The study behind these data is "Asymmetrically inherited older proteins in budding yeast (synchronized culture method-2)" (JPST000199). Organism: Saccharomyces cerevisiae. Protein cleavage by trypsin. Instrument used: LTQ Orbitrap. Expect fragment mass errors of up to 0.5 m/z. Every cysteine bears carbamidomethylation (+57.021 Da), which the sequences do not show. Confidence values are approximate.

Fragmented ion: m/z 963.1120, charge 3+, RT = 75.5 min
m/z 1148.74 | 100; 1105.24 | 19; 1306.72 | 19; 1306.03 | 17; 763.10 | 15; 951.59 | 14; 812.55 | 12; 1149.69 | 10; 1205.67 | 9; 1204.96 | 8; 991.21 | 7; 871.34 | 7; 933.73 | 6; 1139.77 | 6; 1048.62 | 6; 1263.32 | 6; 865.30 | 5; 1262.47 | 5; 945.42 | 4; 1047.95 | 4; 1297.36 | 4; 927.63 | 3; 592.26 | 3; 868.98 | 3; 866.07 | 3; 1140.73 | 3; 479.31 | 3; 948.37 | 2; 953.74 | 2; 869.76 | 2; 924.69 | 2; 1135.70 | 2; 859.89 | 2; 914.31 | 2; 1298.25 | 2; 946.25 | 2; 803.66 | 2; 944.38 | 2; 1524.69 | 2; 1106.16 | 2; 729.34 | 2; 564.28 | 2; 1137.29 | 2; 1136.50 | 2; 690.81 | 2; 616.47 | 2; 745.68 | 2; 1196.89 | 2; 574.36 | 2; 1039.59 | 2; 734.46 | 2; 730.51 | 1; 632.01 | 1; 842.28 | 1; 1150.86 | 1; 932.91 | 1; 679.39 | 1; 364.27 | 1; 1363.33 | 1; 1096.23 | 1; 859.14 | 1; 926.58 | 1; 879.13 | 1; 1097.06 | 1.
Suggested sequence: FESDISNNDEIVGSSSSTSSVEHGLGAR[Label:13C(6)] [99%]
Formula: C111[13C]6H185N35O50; Precursor error: -2.4 ppm; Share of listed intensity explained: 59%; Protein: Vacuolar transporter chaperone complex subunit 2 (VTC2, P43585); Protein's organism: Saccharomyces cerevisiae; Order taken from the database: F1-E2, D4-I5, G13-R28
Ions assigned: y16++ at 763.10 | y17++ +V at 812.55 | y18++ +I at 868.98 | y19++ +E at 933.73 | y20++ +D at 991.21 | y21++ +N at 1047.95 | y22++ +N at 1105.24 | y23++ +S at 1148.74 | y25++ +DI at 1262.47 | y26++ +S at 1306.03 | y26+++ at 871.34 | b5 at 592.26 | y19-H2O++ at 924.69 | y23-H2O++ at 1139.77 | b23++ or y24++ at 1204.96